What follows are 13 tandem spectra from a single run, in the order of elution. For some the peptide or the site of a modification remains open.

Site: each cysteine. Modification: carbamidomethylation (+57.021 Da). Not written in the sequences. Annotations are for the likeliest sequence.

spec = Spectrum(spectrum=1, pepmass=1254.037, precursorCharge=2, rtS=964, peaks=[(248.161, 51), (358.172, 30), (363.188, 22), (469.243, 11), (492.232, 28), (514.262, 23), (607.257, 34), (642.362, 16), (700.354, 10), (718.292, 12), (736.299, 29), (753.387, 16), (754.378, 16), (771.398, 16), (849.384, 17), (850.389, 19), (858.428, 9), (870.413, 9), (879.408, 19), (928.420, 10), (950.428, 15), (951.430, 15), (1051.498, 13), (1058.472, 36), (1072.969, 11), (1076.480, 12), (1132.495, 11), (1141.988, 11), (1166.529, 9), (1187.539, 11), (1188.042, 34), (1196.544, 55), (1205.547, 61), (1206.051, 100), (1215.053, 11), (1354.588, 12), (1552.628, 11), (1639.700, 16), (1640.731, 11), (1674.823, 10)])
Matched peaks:
y2	248.161
y5	607.257
b3	358.172
y6	736.299
y4	492.232
b5	514.262
y3	363.188
y7	849.384
b6	642.362
b7-NH3	754.378
b7	771.398
b7-H2O	753.387
y8 isotope	951.430
y8	950.428
y6-H2O	718.292
b8	858.428
Best match: KNDGVKESSES(+79.97)TNTTIEDEDTK
ID confidence: 35%
Other contenders: KNDGVKESS(+79.97)ESTNTTIEDEDTK, 30%; KNDGVKESSEST(+79.97)NTTIEDEDTK, 20%; KNDGVKESSESTNT(+79.97)TIEDEDTK, 10%
Species: Mus musculus
Neutral mass: 2506.059 Da

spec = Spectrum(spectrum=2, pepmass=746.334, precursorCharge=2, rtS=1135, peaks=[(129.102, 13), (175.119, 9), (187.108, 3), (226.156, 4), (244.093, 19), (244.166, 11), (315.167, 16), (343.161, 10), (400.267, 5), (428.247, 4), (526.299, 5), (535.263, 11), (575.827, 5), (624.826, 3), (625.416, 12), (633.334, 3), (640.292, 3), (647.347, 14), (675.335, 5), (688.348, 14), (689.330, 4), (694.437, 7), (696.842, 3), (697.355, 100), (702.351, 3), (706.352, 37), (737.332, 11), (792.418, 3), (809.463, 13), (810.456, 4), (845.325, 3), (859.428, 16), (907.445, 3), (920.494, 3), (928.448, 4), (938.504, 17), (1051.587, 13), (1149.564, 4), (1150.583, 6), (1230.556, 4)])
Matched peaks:
y8	859.428
y6	647.347
b5-H3PO4	535.263
precursor-H2O++	737.332
y1	175.119
y9-H3PO4	928.448
b7	845.325
y11++	640.292
Best match: (-17.03)-QTPRS(+79.97)PDSTANVR
ID confidence: 90%
Species: Mus musculus
Neutral mass: 1490.653 Da

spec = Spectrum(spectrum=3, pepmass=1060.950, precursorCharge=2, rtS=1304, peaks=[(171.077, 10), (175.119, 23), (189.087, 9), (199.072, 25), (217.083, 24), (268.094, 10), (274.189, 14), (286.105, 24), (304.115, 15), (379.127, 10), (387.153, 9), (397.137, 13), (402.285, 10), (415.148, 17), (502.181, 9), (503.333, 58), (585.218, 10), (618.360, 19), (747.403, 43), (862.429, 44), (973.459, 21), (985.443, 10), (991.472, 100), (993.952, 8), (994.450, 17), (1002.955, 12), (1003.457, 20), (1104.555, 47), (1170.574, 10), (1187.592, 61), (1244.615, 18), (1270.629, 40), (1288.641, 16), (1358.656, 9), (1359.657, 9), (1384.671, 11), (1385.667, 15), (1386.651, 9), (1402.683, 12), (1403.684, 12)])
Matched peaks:
y8	991.472
y10-H3PO4	1187.592
y4	503.333
y9	1104.555
y7	862.429
y6	747.403
b2-H2O	199.072
b3-H2O	286.105
b2	217.083
y1	175.119
y8-H2O	973.459
y5	618.360
b4-H2O	415.148
y11-H3PO4	1288.641
b3	304.115
y2	274.189
y12-H3PO4 isotope	1403.684
y12-H3PO4	1402.683
y3	402.285
b5-H2O	502.181
a2	189.087
Best match: ESSESTNTT(+79.97)IEDEDTKVR
ID confidence: 90%
Other contenders: ESSESTNT(+79.97)TIEDEDTKVR, 5%
Species: Mus musculus
Neutral mass: 2119.885 Da

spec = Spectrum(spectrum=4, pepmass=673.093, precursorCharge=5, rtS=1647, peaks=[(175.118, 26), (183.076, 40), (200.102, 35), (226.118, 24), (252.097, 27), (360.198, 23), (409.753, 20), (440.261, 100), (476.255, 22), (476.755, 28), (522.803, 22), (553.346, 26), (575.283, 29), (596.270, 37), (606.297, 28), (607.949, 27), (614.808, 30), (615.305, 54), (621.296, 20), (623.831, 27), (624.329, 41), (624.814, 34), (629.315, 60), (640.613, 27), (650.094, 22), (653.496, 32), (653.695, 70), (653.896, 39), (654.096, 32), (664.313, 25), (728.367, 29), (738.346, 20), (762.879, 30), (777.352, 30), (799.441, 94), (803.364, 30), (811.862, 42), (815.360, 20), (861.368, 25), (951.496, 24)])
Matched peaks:
precursor-H3PO4^5 isotope	653.695
precursor-H3PO4^5 2nd isotope	653.896
y4-NH3++	200.102
precursor-H3PO4^5	653.496
precursor-H3PO4^5 3rd isotope	654.096
y1	175.118
Best match: LDHELS(+79.97)LDRESEAGTGSSEHEDGEREGSPR
ID confidence: 20%
Other contenders: LDHELSLDRES(+79.97)EAGTGSSEHEDGEREGSPR, 10%; LDHELSLDRESEAGTGSS(+79.97)EHEDGEREGSPR, 5%; LDHELSLDRESEAGTGS(+79.97)SEHEDGEREGSPR, 5%
Neutral mass: 3360.429 Da

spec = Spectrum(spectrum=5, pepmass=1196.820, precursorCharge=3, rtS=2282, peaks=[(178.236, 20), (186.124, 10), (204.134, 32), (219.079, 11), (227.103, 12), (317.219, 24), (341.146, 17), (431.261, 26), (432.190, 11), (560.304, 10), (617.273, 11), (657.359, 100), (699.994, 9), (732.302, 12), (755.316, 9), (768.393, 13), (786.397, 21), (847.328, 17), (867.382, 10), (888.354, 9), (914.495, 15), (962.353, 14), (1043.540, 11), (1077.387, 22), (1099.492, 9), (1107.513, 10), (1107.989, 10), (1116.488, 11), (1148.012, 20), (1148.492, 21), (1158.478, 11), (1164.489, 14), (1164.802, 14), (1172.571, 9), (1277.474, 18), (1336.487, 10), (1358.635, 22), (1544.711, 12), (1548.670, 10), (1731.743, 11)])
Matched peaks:
y6	657.359
y2	204.134
y4	431.261
y3	317.219
b10	1077.387
y12	1358.635
y7	786.397
b12	1277.474
internal PEN	341.146
b8	847.328
y8	914.495
b9	962.353
y7-H2O	768.393
y14	1544.711
internal EP	227.103
b7	732.302
y9	1043.540
y32+++	1158.478
b4	432.190
a2	219.079
b6	617.273
y21-H3PO4++	1107.513
y5	560.304
y2-H2O	186.124
y10	1172.571
Best match: DMKGGQDDDDAETGLT(+79.97)EGEGEGEEEKEPENLGK
ID confidence: 60%
Other contenders: DMKGGQDDDDAET(+79.97)GLTEGEGEGEEEKEPENLGK, 40%
Neutral mass: 3587.438 Da

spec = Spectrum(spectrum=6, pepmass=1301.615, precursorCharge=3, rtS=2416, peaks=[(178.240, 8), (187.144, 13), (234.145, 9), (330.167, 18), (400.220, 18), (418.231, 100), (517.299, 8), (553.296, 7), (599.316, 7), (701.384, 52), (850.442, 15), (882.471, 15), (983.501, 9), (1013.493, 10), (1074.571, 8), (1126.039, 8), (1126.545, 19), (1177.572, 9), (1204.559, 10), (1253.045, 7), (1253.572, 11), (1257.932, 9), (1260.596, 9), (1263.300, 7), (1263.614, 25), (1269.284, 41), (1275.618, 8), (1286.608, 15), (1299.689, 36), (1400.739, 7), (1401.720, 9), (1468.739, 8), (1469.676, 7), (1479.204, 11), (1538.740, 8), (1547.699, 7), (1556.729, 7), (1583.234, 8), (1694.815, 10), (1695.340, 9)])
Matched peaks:
y4	418.231
y7	701.384
y13	1299.689
y22++ isotope	1126.545
b3	330.167
y4-H2O	400.220
b13	1286.608
b9	850.442
a2	187.144
b25-H3PO4++	1253.572
y2	234.145
y22++	1126.039
y5	517.299
y11	1074.571
y14	1400.739
internal PQSSAK	599.316
b6-H2O	553.296
Best match: TIDLGAAAHYTGDKAS(+79.97)PDQNASTHTPQSSAKPSVPSSK
ID confidence: 75%
Other contenders: TIDLGAAAHYTGDKASPDQNAS(+79.97)THTPQSSAKPSVPSSK, 10%
Species: Mus musculus
Neutral mass: 3901.823 Da

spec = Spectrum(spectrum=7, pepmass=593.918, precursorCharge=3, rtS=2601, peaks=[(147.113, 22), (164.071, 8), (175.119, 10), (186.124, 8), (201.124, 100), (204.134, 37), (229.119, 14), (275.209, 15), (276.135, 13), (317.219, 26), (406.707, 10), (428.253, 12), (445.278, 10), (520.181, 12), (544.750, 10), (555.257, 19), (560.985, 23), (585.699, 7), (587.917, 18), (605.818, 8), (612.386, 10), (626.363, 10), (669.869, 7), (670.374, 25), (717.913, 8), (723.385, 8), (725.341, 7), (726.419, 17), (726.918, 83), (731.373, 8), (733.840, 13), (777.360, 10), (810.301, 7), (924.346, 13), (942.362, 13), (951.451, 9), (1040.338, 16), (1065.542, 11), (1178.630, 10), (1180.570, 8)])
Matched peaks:
y2	204.134
y3	317.219
y1	147.113
precursor-H2O+++	587.917
b9-NH3	1040.338
y13-H3PO4++	733.840
y4-NH3	428.253
b9-H2O++	520.181
y4	445.278
y14-H3PO4++	777.360
y6	723.385
y2-H2O	186.124
b10-H2O++	585.699
Best match: QSS(+79.97)SSRDDNMFQIGK
ID confidence: 40%
Other contenders: QSSS(+79.97)SRDDNMFQIGK, 30%; QSSSS(+79.97)RDDNMFQIGK, 25%
Species: Mus musculus
Neutral mass: 1778.732 Da

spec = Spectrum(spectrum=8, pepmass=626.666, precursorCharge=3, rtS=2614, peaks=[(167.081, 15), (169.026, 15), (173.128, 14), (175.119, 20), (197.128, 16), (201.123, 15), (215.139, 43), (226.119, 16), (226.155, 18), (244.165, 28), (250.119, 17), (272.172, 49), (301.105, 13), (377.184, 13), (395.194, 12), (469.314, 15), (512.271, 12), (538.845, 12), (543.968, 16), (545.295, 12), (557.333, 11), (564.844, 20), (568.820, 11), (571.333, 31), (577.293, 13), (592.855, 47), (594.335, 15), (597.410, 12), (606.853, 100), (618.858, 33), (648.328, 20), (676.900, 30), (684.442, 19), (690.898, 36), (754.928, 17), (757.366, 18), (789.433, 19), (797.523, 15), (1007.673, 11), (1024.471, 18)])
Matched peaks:
a2	215.139
y11-H3PO4++	618.858
y2	244.165
y6	684.442
y2-H2O	226.155
y4	469.314
y7	797.523
y10-H3PO4++	538.845
y13+++	512.271
y5	597.410
y9	1007.673
Best match: ELTSICS(+79.97)PIISKPKPK
ID confidence: 98%
Species: Mus musculus
Neutral mass: 1876.976 Da

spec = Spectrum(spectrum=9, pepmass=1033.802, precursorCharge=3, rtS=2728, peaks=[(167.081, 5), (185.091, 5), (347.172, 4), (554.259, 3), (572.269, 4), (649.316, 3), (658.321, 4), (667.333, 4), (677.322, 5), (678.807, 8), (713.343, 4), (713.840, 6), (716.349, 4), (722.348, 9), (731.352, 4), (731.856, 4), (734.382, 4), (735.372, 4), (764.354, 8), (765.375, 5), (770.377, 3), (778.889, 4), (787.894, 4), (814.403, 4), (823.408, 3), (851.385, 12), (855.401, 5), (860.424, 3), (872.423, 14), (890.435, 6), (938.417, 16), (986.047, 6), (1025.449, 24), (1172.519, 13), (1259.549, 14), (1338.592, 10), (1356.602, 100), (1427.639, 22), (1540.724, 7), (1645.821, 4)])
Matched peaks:
y14	1356.602
y11	1025.449
y15	1427.639
y10	938.417
y13	1259.549
y12	1172.519
y9	851.385
y14-H2O	1338.592
y14++	678.807
y8	764.354
y16	1540.724
b8-H3PO4	890.435
internal PS-H2O	167.081
y7	677.322
internal PS	185.091
b14-H3PO4++ isotope	731.856
internal PKEELH	734.382
internal PTASSQ	572.269
b16-H3PO4	1645.821
b15-H3PO4++	787.894
b14-H3PO4++	731.352
b16-H3PO4++	823.408
Best match: SS(+79.97)PKEELHPTASSQLAPSFSSSSSSSSGPR
ID confidence: 45%
Other contenders: S(+79.97)SPKEELHPTASSQLAPSFSSSSSSSSGPR, 30%; SSPKEELHPTASS(+79.97)QLAPSFSSSSSSSSGPR, 5%; SSPKEELHPTAS(+79.97)SQLAPSFSSSSSSSSGPR, 5%
Species: Mus musculus
Neutral mass: 3098.384 Da

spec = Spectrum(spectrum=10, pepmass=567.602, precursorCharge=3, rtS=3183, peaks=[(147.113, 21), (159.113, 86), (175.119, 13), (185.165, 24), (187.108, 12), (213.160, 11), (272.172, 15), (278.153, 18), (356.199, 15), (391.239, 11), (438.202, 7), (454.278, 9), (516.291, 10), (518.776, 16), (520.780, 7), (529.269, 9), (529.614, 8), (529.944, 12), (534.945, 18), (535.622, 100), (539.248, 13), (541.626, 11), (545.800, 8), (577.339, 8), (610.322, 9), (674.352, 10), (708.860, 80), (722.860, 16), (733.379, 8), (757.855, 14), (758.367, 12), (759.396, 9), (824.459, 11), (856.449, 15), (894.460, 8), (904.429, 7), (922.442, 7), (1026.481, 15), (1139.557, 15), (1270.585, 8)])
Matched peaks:
a2	159.113
y12-H3PO4++	708.860
internal VL-CO	185.165
y1	147.113
y2	278.153
precursor-H3PO4+++	534.945
b9-H3PO4	1026.481
y12++	757.855
b2	187.108
internal VL	213.160
y3	391.239
y11++	674.352
y10++	610.322
y5	577.339
y9++	545.800
Best match: SVS(+79.97)QERLEDSVLMK
ID confidence: 99%
Species: Mus musculus
Neutral mass: 1699.784 Da

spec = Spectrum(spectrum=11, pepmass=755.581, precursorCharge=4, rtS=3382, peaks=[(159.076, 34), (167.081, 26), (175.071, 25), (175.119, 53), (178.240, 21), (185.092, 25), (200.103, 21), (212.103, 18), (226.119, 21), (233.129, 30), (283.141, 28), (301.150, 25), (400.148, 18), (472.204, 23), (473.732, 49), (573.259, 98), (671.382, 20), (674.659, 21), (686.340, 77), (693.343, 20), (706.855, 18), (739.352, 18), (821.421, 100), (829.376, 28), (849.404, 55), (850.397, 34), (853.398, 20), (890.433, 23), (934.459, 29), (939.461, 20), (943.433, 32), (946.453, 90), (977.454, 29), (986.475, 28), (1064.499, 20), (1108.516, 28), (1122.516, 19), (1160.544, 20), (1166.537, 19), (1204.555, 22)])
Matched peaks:
y13++	821.421
y4	573.259
y7	946.453
y5	686.340
y6	849.404
y1	175.119
y7++	473.732
b2	159.076
y17-H3PO4++	986.475
internal PS-H2O	167.081
internal PS	185.092
internal SS	175.071
y3	472.204
y21-H3PO4++	1160.544
b5-H2O	400.148
Best match: ASDSGPSSSSSSSSS(+79.97)PPRTPFPYITCHR
ID confidence: 45%
Other contenders: ASDSGPSSSSSSS(+79.97)SSPPRTPFPYITCHR, 15%; ASDSGPSSSSSS(+79.97)SSSPPRTPFPYITCHR, 10%; ASDSGPSSSSSSSS(+79.97)SPPRTPFPYITCHR, 10%
Species: Mus musculus
Neutral mass: 3018.295 Da

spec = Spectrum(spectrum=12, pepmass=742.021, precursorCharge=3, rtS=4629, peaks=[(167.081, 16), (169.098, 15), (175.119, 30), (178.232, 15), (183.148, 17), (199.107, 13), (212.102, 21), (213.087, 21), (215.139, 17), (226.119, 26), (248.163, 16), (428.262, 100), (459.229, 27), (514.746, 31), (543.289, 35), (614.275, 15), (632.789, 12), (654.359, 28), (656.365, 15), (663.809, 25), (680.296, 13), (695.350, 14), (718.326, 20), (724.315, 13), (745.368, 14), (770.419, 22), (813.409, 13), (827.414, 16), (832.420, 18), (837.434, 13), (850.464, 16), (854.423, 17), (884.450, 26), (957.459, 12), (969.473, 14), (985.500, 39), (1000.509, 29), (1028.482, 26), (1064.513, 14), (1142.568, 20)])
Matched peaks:
y4	428.262
y9	985.500
y5	543.289
b10-H3PO4++	514.746
y1	175.119
y8	884.450
b10-H3PO4	1028.482
y7	770.419
internal DP	213.087
b7	718.326
internal TL	215.139
y6	656.365
y13-NH3++	745.368
Best match: KACADATLS(+79.97)QITNNIDPVGR
ID confidence: 75%
Other contenders: KACADAT(+79.97)LSQITNNIDPVGR, 10%
Species: Mus musculus
Neutral mass: 2223.041 Da

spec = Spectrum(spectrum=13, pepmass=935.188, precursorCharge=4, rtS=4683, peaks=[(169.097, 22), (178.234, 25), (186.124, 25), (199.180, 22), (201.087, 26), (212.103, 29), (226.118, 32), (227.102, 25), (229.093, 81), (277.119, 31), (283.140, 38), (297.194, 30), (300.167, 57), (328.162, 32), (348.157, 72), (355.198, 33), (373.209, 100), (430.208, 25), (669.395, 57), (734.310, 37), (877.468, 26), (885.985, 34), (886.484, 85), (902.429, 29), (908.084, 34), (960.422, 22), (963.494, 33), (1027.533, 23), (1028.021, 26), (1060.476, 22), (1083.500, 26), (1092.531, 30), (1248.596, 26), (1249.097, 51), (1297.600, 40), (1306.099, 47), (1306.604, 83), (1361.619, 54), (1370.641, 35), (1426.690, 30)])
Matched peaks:
y3	373.209
y22-H3PO4++ isotope	1306.604
b3	229.093
internal FEA	348.157
a4	300.167
y6	669.395
y21-H3PO4++ isotope	1249.097
y22-H3PO4++	1306.099
y3-H2O	355.198
b4	328.162
internal KPA	297.194
y24-H3PO4++	1426.690
y21-H3PO4++	1248.596
y17++	1027.533
Best match: GGNVFEALIQDDS(+79.97)EEEEEEEENRVLKPAKPEK
ID confidence: 90%
Species: Mus musculus
Neutral mass: 3736.723 Da

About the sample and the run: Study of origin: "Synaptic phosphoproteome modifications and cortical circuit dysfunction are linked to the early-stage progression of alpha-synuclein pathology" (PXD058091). The specimen is from Mus musculus. Sample conditions: strain: C57; material: sensorimotor cortex homogenate; treatment: monomeric alpha-synuclein (control); time: 3 months post-injection; extract: phosphopeptide enrichment (PolyMAC). Digestion of the proteins employed trypsin. The instrument in this experiment was Orbitrap Fusion Lumos; ions were fragmented by HCD.